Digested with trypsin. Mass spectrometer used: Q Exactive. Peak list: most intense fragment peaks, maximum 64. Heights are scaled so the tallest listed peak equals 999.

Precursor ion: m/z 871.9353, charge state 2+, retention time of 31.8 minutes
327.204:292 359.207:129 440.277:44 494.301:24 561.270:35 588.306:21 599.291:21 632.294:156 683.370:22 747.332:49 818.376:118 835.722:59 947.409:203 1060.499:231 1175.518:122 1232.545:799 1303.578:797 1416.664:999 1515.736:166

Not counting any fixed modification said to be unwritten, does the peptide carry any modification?
None to report.

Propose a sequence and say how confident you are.
NLVLAGDIEADASDSPR (almost certain, 99%)

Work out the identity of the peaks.
359.207 y3
561.270 y5
632.294 y6
747.332 y7
818.376 y8
947.409 y9
1060.499 y10
1175.518 y11
1232.545 y12
1303.578 y13
1416.664 y14
1515.736 y15
327.204 b3
683.370 b7
494.301 b5-NH3

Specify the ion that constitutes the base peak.
At m/z 1416.664 the ion is y14, which denotes the last 14 residues (LAGDIEADASDSPR), charge 1+.

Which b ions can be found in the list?
b3 and b7.